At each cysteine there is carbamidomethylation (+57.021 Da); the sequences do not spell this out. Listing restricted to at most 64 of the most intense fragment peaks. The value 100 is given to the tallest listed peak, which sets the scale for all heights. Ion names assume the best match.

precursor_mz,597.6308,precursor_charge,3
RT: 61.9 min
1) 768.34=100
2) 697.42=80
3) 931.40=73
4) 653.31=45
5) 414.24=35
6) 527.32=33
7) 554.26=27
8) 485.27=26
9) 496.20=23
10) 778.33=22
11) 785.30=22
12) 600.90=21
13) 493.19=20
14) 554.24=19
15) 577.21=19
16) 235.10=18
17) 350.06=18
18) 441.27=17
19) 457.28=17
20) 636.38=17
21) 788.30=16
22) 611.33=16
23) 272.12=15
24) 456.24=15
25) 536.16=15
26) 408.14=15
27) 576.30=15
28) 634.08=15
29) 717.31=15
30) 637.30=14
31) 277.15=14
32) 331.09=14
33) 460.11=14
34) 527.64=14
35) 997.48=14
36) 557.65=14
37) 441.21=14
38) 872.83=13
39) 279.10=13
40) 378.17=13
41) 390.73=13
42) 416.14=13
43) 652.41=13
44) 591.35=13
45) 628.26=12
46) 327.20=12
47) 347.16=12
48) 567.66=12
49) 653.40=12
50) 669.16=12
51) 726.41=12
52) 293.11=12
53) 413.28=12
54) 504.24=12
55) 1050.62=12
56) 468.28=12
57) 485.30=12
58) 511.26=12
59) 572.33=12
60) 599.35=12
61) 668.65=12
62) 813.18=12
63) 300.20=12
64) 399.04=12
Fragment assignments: 554.24 [y4]; 653.31 [y5 +V]; 768.34 [y6 +D]; 931.40 [y7 +Y]; 414.24 [b4]; 527.32 [b5 +L]; 697.42 [b7 +VA]; 408.14 [int(DYE)]; 441.27 [int(DLLV)]; 493.19 [int(YDVD)]
Candidate: GKDLLVAYYDVDYEK
Reliability: 99%
PTMs: none
Backbone bonds with an ion: 7 of 14
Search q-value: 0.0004
Measured neutral mass: 1789.871 Da
Order not shown by the fragments: G1-L4, V6-A7, D12-K15

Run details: The enzyme used for digestion was trypsin. The mass spectrometer was timsTOF Pro.